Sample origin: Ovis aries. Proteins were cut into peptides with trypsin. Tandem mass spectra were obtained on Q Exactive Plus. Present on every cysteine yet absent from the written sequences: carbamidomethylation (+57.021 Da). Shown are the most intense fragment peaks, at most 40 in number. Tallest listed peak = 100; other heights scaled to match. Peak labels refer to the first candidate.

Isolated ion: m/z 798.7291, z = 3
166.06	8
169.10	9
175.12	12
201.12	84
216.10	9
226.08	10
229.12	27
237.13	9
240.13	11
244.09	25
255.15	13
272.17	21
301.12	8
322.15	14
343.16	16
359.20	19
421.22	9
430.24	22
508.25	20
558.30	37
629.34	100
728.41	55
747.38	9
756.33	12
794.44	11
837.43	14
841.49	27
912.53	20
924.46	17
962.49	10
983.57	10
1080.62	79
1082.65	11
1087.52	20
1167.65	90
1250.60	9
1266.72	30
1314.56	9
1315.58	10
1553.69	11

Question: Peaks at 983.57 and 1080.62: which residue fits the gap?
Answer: The residue mass of proline (P) is 97.05, which matches the gap of 97.05.

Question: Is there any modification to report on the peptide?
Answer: Modifications to report: none.

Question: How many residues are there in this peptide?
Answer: Peptide length = 23 residues.

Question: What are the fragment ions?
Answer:
169.10,PA internal
175.12,y1
201.12,a2
216.10,NE-CO internal
226.08,NE-H2O internal
229.12,b2
237.13,HV internal
240.13,PAA internal
244.09,NE internal
255.15,y2-NH3
272.17,y2
301.12,NEG internal
322.15,PSH internal
343.16,b3
359.20,y3
421.22,PSHV internal
430.24,y4
508.25,PSHVS internal
558.30,y5
629.34,y6
728.41,y7
794.44,y16 2+
841.49,y8
912.53,y9
983.57,y10
1080.62,y11
1167.65,y12
1266.72,y13
1314.56,b12
1553.69,b15

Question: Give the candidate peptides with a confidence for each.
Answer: DLNEGYDPSHVSPAALVAQASPR
How sure: 99%